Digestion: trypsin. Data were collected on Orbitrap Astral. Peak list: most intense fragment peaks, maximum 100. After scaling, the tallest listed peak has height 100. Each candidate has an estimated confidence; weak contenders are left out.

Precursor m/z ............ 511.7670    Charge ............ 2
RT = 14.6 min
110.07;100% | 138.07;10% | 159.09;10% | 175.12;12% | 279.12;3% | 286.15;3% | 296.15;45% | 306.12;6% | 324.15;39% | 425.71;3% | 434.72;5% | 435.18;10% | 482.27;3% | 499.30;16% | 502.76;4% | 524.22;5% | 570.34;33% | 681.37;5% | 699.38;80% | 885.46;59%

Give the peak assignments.
110.07: imm. H
159.09: imm. W
175.12: y1+
286.15: y2-NH3+
296.15: a2+
324.15: b2+
434.72: y7-NH3++
435.18: b3-H2O+
482.27: y4-NH3+
499.30: y4+
502.76: precursor-H2O++
524.22: b4+
570.34: y5+
681.37: y6-H2O+
699.38: y6+
885.46: y7+

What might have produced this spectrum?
{"HWEAPVQR": 0.90}

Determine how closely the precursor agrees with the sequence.
Theory gives m/z 511.7620; the error is then +9.9 ppm.

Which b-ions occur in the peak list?
b2 and b4.

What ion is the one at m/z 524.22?
You are looking at b4+ at m/z 524.22, which corresponds to the first 4 residues (HWEA), charge 1+.